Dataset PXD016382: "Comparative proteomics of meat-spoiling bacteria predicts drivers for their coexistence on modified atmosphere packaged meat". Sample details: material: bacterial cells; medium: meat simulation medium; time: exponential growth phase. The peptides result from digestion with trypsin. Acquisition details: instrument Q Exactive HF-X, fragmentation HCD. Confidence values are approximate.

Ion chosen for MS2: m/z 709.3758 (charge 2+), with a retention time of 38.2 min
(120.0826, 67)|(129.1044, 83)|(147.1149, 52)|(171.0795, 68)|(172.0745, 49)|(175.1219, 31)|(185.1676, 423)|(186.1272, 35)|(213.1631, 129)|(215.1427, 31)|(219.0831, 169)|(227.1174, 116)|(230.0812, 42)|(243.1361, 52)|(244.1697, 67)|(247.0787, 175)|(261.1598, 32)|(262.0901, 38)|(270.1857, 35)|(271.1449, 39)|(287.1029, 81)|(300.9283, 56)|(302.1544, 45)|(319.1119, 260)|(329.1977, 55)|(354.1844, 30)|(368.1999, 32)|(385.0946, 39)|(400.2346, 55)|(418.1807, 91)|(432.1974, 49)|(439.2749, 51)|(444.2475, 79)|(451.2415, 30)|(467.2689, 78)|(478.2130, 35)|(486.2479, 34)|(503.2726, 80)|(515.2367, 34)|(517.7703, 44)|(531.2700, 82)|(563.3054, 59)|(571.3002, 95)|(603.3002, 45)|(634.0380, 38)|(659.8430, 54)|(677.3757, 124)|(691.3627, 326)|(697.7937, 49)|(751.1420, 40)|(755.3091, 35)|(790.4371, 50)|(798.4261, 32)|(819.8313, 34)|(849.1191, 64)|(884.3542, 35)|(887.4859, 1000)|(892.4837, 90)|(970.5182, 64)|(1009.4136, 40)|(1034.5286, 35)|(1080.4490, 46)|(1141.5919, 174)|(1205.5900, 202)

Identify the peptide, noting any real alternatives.
VIGGGM[Oxidation]PVGAYAGPR
Confidence: very strong, 99%

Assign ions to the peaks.
175.1219 y1, 329.1977 y3, 400.2346 y4, 563.3054 y5, 691.3627 y7, 790.4371 y8, 887.4859 y9, 444.2475 y9++, 1034.5286 y10, 517.7703 y10++, 1205.5900 y13, 603.3002 y13++, 659.8430 y14++, 213.1631 b2, 270.1857 b3, 531.2700 b6, 1141.5919 y13-CH4SO, 571.3002 y13-CH4SO++, 467.2689 b6-CH4SO, 185.1676 a2, 503.2726 a6, 677.3757 parent-CH4SO++, 172.0745 int GGG, 262.0901 int GGM[Oxidation], 319.1119 int GGGM[Oxidation]